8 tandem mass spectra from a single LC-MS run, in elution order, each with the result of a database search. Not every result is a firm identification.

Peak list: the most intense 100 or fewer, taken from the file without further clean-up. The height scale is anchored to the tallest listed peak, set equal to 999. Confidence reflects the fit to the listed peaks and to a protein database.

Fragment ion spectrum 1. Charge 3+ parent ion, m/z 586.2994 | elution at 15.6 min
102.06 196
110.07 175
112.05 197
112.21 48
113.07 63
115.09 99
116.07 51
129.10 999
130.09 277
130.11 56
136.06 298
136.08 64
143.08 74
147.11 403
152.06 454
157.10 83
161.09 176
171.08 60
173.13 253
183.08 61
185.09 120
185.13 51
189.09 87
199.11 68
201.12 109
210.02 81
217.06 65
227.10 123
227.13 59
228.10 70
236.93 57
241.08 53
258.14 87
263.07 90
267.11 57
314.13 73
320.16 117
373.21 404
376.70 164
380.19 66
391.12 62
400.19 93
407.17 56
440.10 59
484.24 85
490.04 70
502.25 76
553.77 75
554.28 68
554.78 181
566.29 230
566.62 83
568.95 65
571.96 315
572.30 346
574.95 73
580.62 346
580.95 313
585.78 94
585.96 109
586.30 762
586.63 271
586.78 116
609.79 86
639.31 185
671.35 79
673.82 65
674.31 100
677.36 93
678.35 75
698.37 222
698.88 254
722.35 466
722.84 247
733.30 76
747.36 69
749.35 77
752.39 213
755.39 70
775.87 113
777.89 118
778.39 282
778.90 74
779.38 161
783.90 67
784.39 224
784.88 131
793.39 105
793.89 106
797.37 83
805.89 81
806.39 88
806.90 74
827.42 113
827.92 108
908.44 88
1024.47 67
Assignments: y1 +K = 147.11, y3 +PE = 373.21, y4 +E = 502.25, y5 +H = 639.31, y5++ = 320.16, y6 +L = 752.39, y6++ = 376.70, y14++ = 779.38, b15++ = 805.89, y1-H2O = 129.10, y1-NH3 = 130.09, y2-H2O = 258.14, y4-H2O = 484.24, y15-NH3++ = 806.39, b4-NH3++ = 185.09, b15-NH3++ = 797.37, parent-NH3+++ = 580.62, parent+++ = 586.30, int LHE = 380.19, immonium E = 102.06, immonium H = 110.07, y1-H2O isotope = 130.11, parent-NH3+++ isotope = 580.95
Proposed peptides:
  KAQ[Deamidated]GSTSSTRLHEPEK (0.75)

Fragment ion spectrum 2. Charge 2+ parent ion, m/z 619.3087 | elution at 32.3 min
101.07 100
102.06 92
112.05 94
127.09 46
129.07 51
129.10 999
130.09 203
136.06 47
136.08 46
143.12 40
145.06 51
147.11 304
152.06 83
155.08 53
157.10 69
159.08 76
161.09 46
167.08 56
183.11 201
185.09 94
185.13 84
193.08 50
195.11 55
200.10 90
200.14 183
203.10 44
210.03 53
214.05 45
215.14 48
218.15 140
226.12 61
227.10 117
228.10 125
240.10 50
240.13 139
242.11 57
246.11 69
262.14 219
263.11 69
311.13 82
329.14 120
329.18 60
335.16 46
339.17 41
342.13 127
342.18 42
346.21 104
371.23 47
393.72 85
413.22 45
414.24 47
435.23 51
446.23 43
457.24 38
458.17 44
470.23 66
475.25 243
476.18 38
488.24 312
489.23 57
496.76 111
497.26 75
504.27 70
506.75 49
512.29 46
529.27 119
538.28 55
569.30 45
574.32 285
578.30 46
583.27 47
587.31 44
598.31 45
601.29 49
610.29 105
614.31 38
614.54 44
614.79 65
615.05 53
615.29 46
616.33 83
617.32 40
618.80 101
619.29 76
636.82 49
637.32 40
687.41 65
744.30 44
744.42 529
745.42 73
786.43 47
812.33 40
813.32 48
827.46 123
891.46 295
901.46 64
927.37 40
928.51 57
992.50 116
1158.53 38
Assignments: y1 +K = 147.11, y2 +A = 218.15, y3 +Q = 346.21, y4 +E = 475.25, y5 +V = 574.32, y6 +L = 687.41, y7 +G = 744.42, y8 +M[Oxidation] = 891.46, y8++ = 446.23, y9 +T = 992.50, y9++ = 496.76, b2 +SG = 145.06, b3 +T = 246.11, y1-H2O = 129.10, y1-NH3 = 130.09, y2-H2O = 200.14, y3-NH3 = 329.18, y4-H2O = 457.24, y8-CH4SO = 827.46, y8-CH4SO++ = 414.24, y9-CH4SO = 928.51, y10-H2O++ = 538.28, b3-H2O = 228.10, b4-H2O = 329.14, b5-H2O = 476.18, parent-CH4SO++ = 587.31, immonium Q = 101.07, immonium E = 102.06, y7 isotope = 745.42
Proposed peptides:
  SGTTM[Oxidation]GLVEQAK (0.99)
Calculated monoisotopic mass: 1236.6020 Da
Protein match: Calcium/calmodulin-dependent protein kinase type II subunit beta (CAMK2B, Q13554)

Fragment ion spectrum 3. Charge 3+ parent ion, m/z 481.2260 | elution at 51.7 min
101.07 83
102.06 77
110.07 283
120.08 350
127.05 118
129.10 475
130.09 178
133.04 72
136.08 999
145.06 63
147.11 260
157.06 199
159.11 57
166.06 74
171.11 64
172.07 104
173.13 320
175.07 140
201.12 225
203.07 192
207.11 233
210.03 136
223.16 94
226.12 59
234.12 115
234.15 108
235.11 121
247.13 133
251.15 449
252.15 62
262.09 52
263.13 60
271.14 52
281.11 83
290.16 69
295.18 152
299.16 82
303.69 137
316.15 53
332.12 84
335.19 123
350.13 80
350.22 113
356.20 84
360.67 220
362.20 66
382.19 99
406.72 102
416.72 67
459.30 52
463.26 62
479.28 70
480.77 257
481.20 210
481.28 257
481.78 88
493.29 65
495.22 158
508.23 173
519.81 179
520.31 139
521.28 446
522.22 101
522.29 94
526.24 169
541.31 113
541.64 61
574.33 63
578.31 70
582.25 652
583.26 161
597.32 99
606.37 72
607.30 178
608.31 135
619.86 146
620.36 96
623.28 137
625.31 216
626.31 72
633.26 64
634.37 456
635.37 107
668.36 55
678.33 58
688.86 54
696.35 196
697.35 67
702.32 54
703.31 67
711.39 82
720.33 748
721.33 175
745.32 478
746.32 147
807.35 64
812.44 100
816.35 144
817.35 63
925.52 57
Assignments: y1 +K = 147.11, y2 +S = 234.15, y3 +T = 335.19, y4 +C[Carbamidomethyl] = 495.22, y5 +S = 582.25, y6 +Y = 745.32, y7 +A = 816.35, b2 +LH = 251.15, b3 +M = 382.19, b5 +GS = 526.24, b6 +V = 625.31, b7 +A = 696.35, y1-H2O = 129.10, y1-NH3 = 130.09, b5-H2O = 508.23, b6-H2O = 607.30, b7-H2O = 678.33, a2 = 223.16, a6 = 597.32, a7 = 668.36, immonium H = 110.07, immonium C(cam) = 133.04, immonium Y = 136.08, b2 isotope = 252.15, y5 isotope = 583.26, b6 isotope = 626.31, b7 isotope = 697.35, y6 isotope = 746.32
Proposed peptides:
  LHMGSVAYSC[Carbamidomethyl]TSK picked at isotope +1 (0.99)
Calculated monoisotopic mass: 1439.6537 Da
Protein match: FERM and PDZ domain-containing protein 4 (FRMPD4, Q14CM0)

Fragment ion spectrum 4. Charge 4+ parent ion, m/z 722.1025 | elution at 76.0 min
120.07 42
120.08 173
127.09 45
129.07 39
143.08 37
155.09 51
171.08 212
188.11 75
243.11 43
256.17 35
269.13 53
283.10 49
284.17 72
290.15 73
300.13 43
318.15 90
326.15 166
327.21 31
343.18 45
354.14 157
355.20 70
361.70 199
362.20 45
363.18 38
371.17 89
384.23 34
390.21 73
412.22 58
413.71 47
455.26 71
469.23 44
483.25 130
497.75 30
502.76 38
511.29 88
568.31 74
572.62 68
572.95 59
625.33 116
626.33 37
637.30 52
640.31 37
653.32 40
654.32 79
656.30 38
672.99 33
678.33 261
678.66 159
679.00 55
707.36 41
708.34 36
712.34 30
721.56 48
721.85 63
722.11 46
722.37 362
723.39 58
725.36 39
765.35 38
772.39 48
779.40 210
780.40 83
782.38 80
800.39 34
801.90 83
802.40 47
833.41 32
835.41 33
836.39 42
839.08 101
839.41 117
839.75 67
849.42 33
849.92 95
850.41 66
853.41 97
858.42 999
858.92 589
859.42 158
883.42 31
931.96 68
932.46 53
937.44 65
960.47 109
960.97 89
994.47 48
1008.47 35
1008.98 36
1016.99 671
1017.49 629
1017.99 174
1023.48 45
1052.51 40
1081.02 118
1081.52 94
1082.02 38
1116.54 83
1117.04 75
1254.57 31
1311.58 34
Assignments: y5 = 511.29, y6 +G = 568.31, y7 +G = 625.33, y8++ +P = 361.70, y9 +G = 779.40, y9++ = 390.21, y11++ +PQ = 502.76, y18++ = 801.90, y19++ +P[Oxidation] = 858.42, y19+++ = 572.62, y20++ +F = 931.96, y21++ +G = 960.47, y22++ +P[Oxidation] = 1016.99, y22+++ = 678.33, y23++ +A = 1052.51, y24++ +G = 1081.02, y25++ +A = 1116.54, y28+++ +P[Oxidation]GI = 839.08, b4 = 300.13, b5 +A = 371.17, b8 +P[Oxidation]GI = 654.32, b9 +A = 725.36, b10 +G = 782.38, b11 +A = 853.41, b13 +P[Oxidation]G = 1023.48, y19-H2O++ = 849.42, y19-NH3++ = 849.92, b4-NH3 = 283.10, b5-NH3 = 354.14, b8-NH3 = 637.30, b9-NH3 = 708.34, b10-NH3 = 765.35, b11-H2O = 835.41, b11-NH3 = 836.39, a8 = 626.33, parent++++ = 722.11, int P[Oxidation]GIAG = 412.22, int P[Oxidation]GIAGA = 483.25, y8++ isotope = 362.20, y19+++ isotope = 572.95, y22+++ isotope = 678.66, y22+++ 2nd isotope = 679.00, y9 isotope = 780.40, y18++ isotope = 802.40, y28+++ isotope = 839.41, y28+++ 2nd isotope = 839.75, y19-NH3++ isotope = 850.41, y19++ isotope = 858.92, y19++ 2nd isotope = 859.42, y20++ isotope = 932.46, y21++ isotope = 960.97, y22++ isotope = 1017.49, y22++ 2nd isotope = 1017.99, y24++ isotope = 1081.52, y24++ 2nd isotope = 1082.02, y25++ isotope = 1117.04
Proposed peptides:
  GANGAP[Oxidation]GIAGAP[Oxidation]GFP[Oxidation]GARGP[Oxidation]SGPQGPGGPP[Oxidation]GPK (0.50)
  GANGAP[Oxidation]GIAGAP[Oxidation]GFP[Oxidation]GARGPSGP[Oxidation]QGPGGPP[Oxidation]GPK (0.10)
These differ only in where the modification sits.

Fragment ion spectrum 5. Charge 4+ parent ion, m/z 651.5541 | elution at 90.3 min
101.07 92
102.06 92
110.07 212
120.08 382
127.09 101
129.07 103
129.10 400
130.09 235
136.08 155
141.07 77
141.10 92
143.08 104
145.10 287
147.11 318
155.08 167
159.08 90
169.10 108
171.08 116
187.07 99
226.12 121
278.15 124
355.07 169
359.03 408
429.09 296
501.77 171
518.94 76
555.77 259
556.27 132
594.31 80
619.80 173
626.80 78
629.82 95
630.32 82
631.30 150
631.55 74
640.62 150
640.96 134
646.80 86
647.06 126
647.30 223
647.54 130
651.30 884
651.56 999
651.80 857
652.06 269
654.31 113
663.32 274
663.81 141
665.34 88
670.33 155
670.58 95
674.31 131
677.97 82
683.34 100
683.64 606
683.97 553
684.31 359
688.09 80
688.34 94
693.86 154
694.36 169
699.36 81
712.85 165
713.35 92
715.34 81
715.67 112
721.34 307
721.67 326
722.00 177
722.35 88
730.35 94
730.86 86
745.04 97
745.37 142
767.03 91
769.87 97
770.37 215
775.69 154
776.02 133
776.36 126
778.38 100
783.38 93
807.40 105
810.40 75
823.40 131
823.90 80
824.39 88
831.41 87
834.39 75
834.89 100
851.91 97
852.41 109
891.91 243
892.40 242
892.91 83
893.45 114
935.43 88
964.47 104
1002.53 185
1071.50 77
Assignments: y1 +K = 147.11, y2 +M = 278.15, y5 +EIY = 683.34, y7 +N[Deamidated]H = 935.43, b9++ = 555.77, b11++ +GA = 619.80, b12++ +S = 663.32, b13++ +V = 712.85, b14++ +N = 769.87, b15++ +E = 834.39, b16++ +N[Deamidated] = 891.91, b17+++ +H = 640.62, b18+++ +E = 683.64, b19+++ +I = 721.34, b20+++ +Y = 775.69, y1-H2O = 129.10, y1-NH3 = 130.09, y5-H2O = 665.34, b12-H2O++ = 654.31, parent-H2O++++ = 646.80, parent-NH3++++ = 647.06, immonium E = 102.06, immonium H = 110.07, immonium Y = 136.08, b17+++ isotope = 640.96, parent-NH3++++ isotope = 647.30, b18+++ isotope = 683.97, b18+++ 2nd isotope = 684.31, b19+++ isotope = 721.67, b14++ isotope = 770.37, b20+++ isotope = 776.02, b20+++ 2nd isotope = 776.36, b15++ isotope = 834.89, b16++ isotope = 892.40, b16++ 2nd isotope = 892.91
Proposed peptides:
  RYTMSRSLDGASVNEN[Deamidated]HEIYMK picked at isotope +1 (0.80)
  RYTMSRSLDGASVN[Deamidated]ENHEIYMK picked at isotope +1 (0.10)

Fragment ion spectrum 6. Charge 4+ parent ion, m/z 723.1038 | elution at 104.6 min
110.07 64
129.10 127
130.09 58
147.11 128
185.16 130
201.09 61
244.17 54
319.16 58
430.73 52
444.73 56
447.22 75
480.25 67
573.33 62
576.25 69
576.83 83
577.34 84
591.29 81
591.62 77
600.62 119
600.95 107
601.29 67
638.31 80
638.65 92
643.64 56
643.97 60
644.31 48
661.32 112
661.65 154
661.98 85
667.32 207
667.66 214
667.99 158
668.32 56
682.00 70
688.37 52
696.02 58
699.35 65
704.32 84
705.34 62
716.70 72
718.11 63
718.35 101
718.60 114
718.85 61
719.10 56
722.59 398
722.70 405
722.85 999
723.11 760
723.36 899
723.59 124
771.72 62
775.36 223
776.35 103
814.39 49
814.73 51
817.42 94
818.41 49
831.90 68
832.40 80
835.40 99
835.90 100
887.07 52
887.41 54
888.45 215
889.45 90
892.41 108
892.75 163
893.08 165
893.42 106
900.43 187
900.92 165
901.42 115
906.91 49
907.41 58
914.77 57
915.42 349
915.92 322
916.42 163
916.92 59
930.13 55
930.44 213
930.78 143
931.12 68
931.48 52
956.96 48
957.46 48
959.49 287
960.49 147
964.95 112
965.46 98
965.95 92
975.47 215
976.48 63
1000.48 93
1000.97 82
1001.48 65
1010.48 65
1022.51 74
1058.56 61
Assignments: y1 +K = 147.11, y3 +GD = 319.16, y4 +Q = 447.22, y5 +E = 576.25, y6 +Q = 704.32, y7 +A = 775.36, y9 +SI = 975.47, y14++ = 835.40, y15++ +C[Carbamidomethyl] = 915.42, y16++ +V = 964.95, y16+++ = 643.64, y23+++ = 892.41, b6 = 688.37, b7 +E = 817.42, b8 +A = 888.45, b8++ = 444.73, b9 +A = 959.49, b9++ = 480.25, b10 +V = 1058.56, b14++ = 831.90, b15++ +H = 900.43, b15+++ = 600.62, b16++ +L = 956.96, b16+++ = 638.31, b17++ +S = 1000.48, b17+++ = 667.32, b21+++ = 814.39, y1-H2O = 129.10, y1-NH3 = 130.09, y15-NH3++ = 906.91, a2 = 185.16, parent-H2O++++ = 718.11, parent-NH3++++ = 718.35, int EA = 201.09, immonium H = 110.07, b15+++ isotope = 600.95, b15+++ 2nd isotope = 601.29, b16+++ isotope = 638.65, y16+++ isotope = 643.97, y16+++ 2nd isotope = 644.31, b17+++ isotope = 667.66, b17+++ 2nd isotope = 667.99, parent-NH3++++ isotope = 718.60, parent-NH3++++ 2nd isotope = 718.85, parent-NH3++++ 3rd isotope = 719.10, y7 isotope = 776.35, b21+++ isotope = 814.73, b14++ isotope = 832.40, y14++ isotope = 835.90, b8 isotope = 889.45, y23+++ isotope = 892.75, y23+++ 2nd isotope = 893.08, y23+++ 3rd isotope = 893.42, b15++ isotope = 900.92, b15++ 2nd isotope = 901.42, y15-NH3++ isotope = 907.41, y15++ isotope = 915.92, y15++ 2nd isotope = 916.42, y15++ 3rd isotope = 916.92, b16++ isotope = 957.46, b9 isotope = 960.49, y16++ isotope = 965.46, y9 isotope = 976.48, b17++ isotope = 1000.97, b17++ 2nd isotope = 1001.48
Proposed peptides:
  VLGRFDEAAVC[Carbamidomethyl]C[Carbamidomethyl]QRHLSIAQEQGDK picked at isotope +2 (0.99)
Calculated monoisotopic mass: 2886.3865 Da
Protein match: G-protein-signaling modulator 1 (GPSM1, Q86YR5)

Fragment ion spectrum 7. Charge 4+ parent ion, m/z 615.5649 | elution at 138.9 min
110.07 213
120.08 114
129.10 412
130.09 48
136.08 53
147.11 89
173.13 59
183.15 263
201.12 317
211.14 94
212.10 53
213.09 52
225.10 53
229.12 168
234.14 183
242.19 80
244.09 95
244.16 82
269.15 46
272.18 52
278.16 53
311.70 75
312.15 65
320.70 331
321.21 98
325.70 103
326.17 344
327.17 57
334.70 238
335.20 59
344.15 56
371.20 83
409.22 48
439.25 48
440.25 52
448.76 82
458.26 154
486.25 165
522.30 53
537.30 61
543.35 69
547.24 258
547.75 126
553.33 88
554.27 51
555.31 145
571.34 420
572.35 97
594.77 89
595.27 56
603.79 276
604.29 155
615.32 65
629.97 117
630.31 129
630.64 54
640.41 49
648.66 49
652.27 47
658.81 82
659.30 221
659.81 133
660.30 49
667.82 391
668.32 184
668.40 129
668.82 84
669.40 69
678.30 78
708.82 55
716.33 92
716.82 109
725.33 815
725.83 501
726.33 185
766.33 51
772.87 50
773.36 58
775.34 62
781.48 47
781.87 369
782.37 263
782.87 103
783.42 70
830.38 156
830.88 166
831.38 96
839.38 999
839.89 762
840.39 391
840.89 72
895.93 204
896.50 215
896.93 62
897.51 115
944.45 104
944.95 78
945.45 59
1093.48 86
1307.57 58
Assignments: y1 +K = 147.11, y2 +S = 234.14, y5 +FC[Carbamidomethyl]H = 678.30, y9 = 1093.48, y9++ = 547.24, y10++ +L = 603.79, y11++ +Q = 667.82, y12++ +D = 725.33, y13++ +I = 781.87, y14++ +D = 839.38, y15++ +I = 895.93, y16++ +P = 944.45, y16+++ = 629.97, b2 +IK = 242.19, b4 +ES = 458.26, b5 +L = 571.34, b6 +P = 668.40, b6++ = 334.70, b7 +I = 781.48, b8 +D = 896.50, b8++ = 448.76, y1-H2O = 129.10, y1-NH3 = 130.09, y11-H2O++ = 658.81, y11-NH3++ = 659.30, y12-H2O++ = 716.33, y12-NH3++ = 716.82, y13-H2O++ = 772.87, y13-NH3++ = 773.36, y14-H2O++ = 830.38, b4-H2O = 440.25, b5-H2O = 553.33, b6-H2O++ = 325.70, a5 = 543.35, a6 = 640.41, parent++++ = 615.32, int SL-CO = 173.13, int LP-CO = 183.15, int SL = 201.12, int LP = 211.14, int HS = 225.10, int ID = 229.12, int DQ = 244.09, int PID = 326.17, int DID = 344.15, int LPID = 439.25, immonium H = 110.07, immonium F = 120.08, int PID isotope = 327.17, b6++ isotope = 335.20, y9++ isotope = 547.75, b5 isotope = 572.35, y10++ isotope = 604.29, y16+++ isotope = 630.31, y16+++ 2nd isotope = 630.64, y11-NH3++ isotope = 659.81, y11++ isotope = 668.32, y11++ 2nd isotope = 668.82, b6 isotope = 669.40, y12++ isotope = 725.83, y12++ 2nd isotope = 726.33, y13++ isotope = 782.37, y13++ 2nd isotope = 782.87, y14-H2O++ isotope = 830.88, y14-H2O++ 2nd isotope = 831.38, y14++ isotope = 839.89, y14++ 2nd isotope = 840.39, y14++ 3rd isotope = 840.89, y16++ isotope = 944.95, y16++ 2nd isotope = 945.45
Proposed peptides:
  IKESLPIDIDQLSGRDFC[Carbamidomethyl]HSK picked at isotope +1 (0.99)
Calculated monoisotopic mass: 2457.2322 Da
Protein match: Oxidation resistance protein 1 (OXR1, Q8N573)

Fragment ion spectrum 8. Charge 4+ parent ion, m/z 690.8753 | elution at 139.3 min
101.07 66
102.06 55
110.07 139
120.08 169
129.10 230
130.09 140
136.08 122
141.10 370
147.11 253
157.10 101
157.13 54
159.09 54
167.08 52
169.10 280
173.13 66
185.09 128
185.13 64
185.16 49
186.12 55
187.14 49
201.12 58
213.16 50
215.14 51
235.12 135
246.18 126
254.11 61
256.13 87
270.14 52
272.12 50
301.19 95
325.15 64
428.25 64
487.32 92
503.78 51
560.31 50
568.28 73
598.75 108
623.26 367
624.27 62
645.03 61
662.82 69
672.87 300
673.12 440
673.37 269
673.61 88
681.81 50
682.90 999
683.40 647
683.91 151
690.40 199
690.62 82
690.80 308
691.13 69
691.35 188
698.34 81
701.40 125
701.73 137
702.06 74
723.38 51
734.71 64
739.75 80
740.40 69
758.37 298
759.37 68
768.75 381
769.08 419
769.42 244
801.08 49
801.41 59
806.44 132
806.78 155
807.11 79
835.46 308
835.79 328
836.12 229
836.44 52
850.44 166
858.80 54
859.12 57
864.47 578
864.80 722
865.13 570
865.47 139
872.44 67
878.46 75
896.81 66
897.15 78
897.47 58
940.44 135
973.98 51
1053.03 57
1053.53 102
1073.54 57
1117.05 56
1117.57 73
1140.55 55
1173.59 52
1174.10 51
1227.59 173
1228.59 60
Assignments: y1 +K = 147.11, y2 +V = 246.18, y4 +QL = 487.32, y12++ = 682.90, y13++ +D = 740.40, y19+++ = 701.40, y20+++ +D = 739.75, y21+++ +S = 768.75, y22+++ +L = 806.44, y23+++ +S = 835.46, y24+++ +S = 864.47, y25+++ +P = 896.81, y25++++ = 672.87, b2 +AP = 169.10, b3 +S = 256.13, b11 = 1053.53, b14++ +RAD = 698.34, b23+++ = 801.08, y1-H2O = 129.10, y1-NH3 = 130.09, y8-H2O++ = 428.25, b4-H2O = 325.15, b15-NH3++ = 758.37, a2 = 141.10, parent++++ = 690.62, int VG = 157.10, int PS-H2O = 167.08, int SL-CO = 173.13, int PS = 185.09, int LV-CO = 185.16, int TI-CO = 187.14, int SL = 201.12, int LV = 213.16, int TI = 215.14, int PSS-H2O = 254.11, int PSS = 272.12, int PQRAD = 568.28, immonium Q = 101.07, immonium H = 110.07, y25++++ isotope = 673.12, y25++++ 2nd isotope = 673.37, y12++ isotope = 683.40, y12++ 2nd isotope = 683.91, y19+++ isotope = 701.73, y19+++ 2nd isotope = 702.06, y21+++ isotope = 769.08, y21+++ 2nd isotope = 769.42, y22+++ isotope = 806.78, y22+++ 2nd isotope = 807.11, y23+++ isotope = 835.79, y23+++ 2nd isotope = 836.12, y24+++ isotope = 864.80, y24+++ 2nd isotope = 865.13, y24+++ 3rd isotope = 865.47
Proposed peptides:
  APSSLSDAVPQRADHRVVGTIDQLVK picked at isotope +1 (0.99)
Calculated monoisotopic mass: 2758.4726 Da
Protein match: SURP and G-patch domain-containing protein 2 (SUGP2, Q8IX01)

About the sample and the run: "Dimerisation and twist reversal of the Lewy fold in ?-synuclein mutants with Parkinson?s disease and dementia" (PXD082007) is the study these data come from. The sample was taken from Homo sapiens. Sample conditions: material: brain; extract: sarkosyl-insoluble fraction; method: label-free LC-MS/MS, Q Exactive Plus. The protein sample was treated with trypsin for digestion. Fragmentation by HCD.